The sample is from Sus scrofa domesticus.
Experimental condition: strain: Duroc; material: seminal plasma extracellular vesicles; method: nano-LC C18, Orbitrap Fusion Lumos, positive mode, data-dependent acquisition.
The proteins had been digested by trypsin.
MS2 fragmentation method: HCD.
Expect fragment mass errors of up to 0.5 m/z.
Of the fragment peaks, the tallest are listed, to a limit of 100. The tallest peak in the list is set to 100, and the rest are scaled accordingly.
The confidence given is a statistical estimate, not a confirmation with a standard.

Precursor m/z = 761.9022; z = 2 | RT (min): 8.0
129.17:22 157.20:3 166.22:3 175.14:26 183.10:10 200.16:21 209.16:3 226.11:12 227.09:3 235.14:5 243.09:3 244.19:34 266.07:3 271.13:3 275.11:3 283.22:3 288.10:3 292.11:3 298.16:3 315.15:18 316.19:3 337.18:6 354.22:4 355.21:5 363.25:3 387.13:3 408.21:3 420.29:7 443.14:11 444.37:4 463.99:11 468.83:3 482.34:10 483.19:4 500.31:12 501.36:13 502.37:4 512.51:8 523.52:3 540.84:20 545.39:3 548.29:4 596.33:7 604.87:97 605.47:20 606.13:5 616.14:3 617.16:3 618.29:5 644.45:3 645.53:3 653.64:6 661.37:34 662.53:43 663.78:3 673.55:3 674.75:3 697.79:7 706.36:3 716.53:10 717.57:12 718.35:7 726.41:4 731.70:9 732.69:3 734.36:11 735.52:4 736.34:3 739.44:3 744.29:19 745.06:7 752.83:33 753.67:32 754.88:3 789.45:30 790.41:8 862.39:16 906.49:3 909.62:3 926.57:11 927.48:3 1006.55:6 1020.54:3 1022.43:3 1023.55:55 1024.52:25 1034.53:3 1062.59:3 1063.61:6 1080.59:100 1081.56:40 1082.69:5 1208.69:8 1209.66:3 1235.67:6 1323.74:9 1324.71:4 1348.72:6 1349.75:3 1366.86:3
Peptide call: AQN(+0.98)KGPHKC(+57.02)GGVLR
Conf.: 99%
Other contenders: none found
Mods: deamidation on N3 and carbamidomethylation on C9 | Chemical formula: C63H107N23O19S | Monoisotopic mass: 1521.7834 Da | Mass error: +4.2 ppm | Explained intensity: 68% | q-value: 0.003 | Measured neutral mass: 1521.790 Da | Order taken from the database: G10-V12
Labelled peaks: 157.20 [y1-H2O+], 175.14 [y1+], 183.10 [b2-NH3+], 200.16 [b2+], 271.13 [y2-NH3+], 288.10 [y2+], 298.16 [b3-NH3+], 315.15 [b3+], 443.14 [b4+], 463.99 [y8++], 482.34 [b5-H2O+], 500.31 [b5+], 501.36 [y5+], 502.37 [y5+ 13C], 540.84 [y10++], 604.87 [y11++], 661.37 [y6+], 662.53 [y12++], 706.36 [a7+], 726.41 [y13++], 734.36 [b7+], 735.52 [b7+ 13C], 752.83 [parent-H2O++], 789.45 [y7+], 790.41 [y7+ 13C], 862.39 [b8+], 926.57 [y8+], 927.48 [y8+ 13C], 1006.55 [y9-NH3+], 1022.43 [b9+], 1023.55 [y9+], 1024.52 [y9+ 13C], 1063.61 [y10-NH3+], 1080.59 [y10+], 1081.56 [y10+ 13C], 1208.69 [y11+], 1209.66 [y11+ 13C], 1235.67 [b12+], 1323.74 [y12+], 1324.71 [y12+ 13C], 1348.72 [b13+], 1349.75 [b13+ 13C]